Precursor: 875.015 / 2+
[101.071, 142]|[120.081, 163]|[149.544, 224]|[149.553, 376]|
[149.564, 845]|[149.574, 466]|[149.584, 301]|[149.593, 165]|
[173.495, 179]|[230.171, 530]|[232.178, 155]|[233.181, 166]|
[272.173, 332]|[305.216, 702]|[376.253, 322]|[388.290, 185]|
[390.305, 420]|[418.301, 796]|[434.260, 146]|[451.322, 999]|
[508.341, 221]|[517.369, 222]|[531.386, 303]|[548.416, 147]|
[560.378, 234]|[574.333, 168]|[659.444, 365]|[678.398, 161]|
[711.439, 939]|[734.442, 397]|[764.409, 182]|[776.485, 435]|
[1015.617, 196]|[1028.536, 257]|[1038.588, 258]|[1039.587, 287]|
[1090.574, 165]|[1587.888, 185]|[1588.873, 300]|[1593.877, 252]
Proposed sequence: (tmtpro)-ILQYSEPYK(tmtpro) (strong)
Mods: a TMTpro tag on the N-terminus and a TMTpro tag on K9; Molecular formula: C70[13C]14H131N13[15N]4O22; Monoisotopic mass: 1748.0006 Da; Matched intensity: 40%; Cleavages seen: 5 of 8; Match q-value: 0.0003
Fragment ions: 451.32 -> y1; 711.44 -> y3; 1090.57 -> y6; 418.30 -> b1; 531.39 -> b2; 659.44 -> b3; 1038.59 -> b6; 390.31 -> a1; 101.07 -> immonium Q; 305.22 -> cleaved tag; 1039.59 -> b6 iso1

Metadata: The sample was sourced from Mus musculus. Peptides were produced with trypsin as the protease. Acquisition: HCD on Orbitrap Fusion.